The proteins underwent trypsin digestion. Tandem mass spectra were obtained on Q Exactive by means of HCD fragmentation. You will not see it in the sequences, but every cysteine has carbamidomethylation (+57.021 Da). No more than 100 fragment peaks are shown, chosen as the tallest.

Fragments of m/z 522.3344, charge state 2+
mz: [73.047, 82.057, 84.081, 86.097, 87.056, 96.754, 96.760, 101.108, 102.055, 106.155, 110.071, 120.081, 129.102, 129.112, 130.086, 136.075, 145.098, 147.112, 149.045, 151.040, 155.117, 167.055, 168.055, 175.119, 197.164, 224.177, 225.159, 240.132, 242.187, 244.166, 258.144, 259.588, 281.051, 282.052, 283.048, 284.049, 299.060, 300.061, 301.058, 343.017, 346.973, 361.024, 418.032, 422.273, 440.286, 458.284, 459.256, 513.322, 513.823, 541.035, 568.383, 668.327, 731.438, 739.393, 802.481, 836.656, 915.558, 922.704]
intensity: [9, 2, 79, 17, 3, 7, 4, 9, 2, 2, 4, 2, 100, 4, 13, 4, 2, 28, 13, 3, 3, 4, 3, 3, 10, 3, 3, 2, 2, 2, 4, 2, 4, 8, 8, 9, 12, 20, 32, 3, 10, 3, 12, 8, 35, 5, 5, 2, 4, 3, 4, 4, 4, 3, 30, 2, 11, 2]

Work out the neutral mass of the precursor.
1042.654 Da. Working: subtract the proton mass 1.00728 from the m/z, then multiply by 2.

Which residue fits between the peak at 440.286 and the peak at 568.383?
A gap of 128.097 fits lysine (K), residue mass 128.095.

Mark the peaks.
147.112	y1
440.286	y4
568.383	y5
731.438	y6
802.481	y7
915.558	y8
458.284	y8^2
242.187	b2
129.102	y1-18
130.086	y1-17
422.273	y4-18
224.177	b2-18
225.159	b2-17
459.256	b4-17
101.108	a1
513.322	precursor-18^2
513.823	precursor-17^2
84.081	imm(K-17)
86.097	imm(L/I)
136.075	imm(Y)

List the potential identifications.
KLAYKPPVK - 99%

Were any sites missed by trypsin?
Number missed: 1, directly after K1.

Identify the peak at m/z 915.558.
The ion observed at m/z 915.558 is y8. It represents the last 8 residues (LAYKPPVK), charge 1+.

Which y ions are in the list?
y1, y4, y5, y6, y7 and y8.